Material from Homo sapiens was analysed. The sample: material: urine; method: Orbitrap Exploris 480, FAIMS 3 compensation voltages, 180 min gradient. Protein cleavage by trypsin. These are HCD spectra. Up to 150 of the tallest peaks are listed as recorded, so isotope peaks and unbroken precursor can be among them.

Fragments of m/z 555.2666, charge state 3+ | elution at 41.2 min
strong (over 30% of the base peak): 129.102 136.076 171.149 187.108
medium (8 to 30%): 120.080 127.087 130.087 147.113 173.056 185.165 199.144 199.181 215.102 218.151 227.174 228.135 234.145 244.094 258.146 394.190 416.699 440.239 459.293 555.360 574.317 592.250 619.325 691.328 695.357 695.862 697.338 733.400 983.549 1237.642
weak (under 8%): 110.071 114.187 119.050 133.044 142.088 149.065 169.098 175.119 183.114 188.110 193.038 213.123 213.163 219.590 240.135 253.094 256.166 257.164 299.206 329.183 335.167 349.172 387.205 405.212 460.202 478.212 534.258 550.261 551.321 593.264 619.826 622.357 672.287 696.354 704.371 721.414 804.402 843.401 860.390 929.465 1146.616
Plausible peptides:
1) FEKEYYLVNEDSK: 99%
Monoisotopic mass: 1662.7777 Da
Bond coverage: 9 of 12
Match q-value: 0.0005
Source protein: FRAS1-related extracellular matrix protein 2 (FREM2, Q5SZK8)
Neutral mass: 1662.778 Da
Fragment annotation: 136.08 = immonium Y, 129.10 = y1-H2O, 120.08 = immonium F, 234.15 = y2, 592.25 = y5, 147.11 = y1, 691.33 = y6, 130.09 = y1-NH3, 394.19 = y7-NH3 2+, 405.21 = b3, 804.40 = y7, 460.20 = y4-H2O, 860.39 = b6, 349.17 = y3, 478.21 = y4, 534.26 = b4, 387.21 = b3-H2O